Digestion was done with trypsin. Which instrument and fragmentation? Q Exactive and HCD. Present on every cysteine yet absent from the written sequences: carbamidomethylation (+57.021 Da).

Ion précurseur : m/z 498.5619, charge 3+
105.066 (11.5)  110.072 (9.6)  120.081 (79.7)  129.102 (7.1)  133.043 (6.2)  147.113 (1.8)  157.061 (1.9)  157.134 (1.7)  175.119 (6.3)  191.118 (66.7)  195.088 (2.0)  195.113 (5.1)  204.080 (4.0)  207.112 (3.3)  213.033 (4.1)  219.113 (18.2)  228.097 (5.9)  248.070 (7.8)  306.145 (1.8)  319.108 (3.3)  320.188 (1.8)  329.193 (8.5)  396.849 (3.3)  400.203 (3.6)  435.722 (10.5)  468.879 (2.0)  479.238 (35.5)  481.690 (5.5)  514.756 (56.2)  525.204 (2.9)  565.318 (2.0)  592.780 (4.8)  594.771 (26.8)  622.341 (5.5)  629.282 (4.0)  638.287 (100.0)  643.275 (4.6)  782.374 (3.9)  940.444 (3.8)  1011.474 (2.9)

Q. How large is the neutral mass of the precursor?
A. By the relation M = (m/z − 1.00728) × 3, M is 1492.664 Da.

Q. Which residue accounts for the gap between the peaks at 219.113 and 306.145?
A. The residue mass of serine (S) is 87.032, which matches the gap of 87.032.

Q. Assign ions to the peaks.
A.
y1: 175.119
y3: 329.193
y6^2: 320.188
y7^2: 400.203
y8^2: 435.722
y9^2: 479.238
y10^2: 514.756
y11^2: 594.771
y11^3: 396.849
y12^2: 638.287
b2: 219.113
b3: 306.145
y5-NH3: 565.318
y6-NH3: 622.341
y7-NH3: 782.374
y9-NH3: 940.444
y10-NH3: 1011.474
y12-H2O^2: 629.282
a2: 191.118
int SC: 248.070
int SCA: 319.108
immonium F: 120.081
immonium C(cam): 133.043

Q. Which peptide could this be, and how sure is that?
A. {"AFSCASACGPRPGR": 0.99}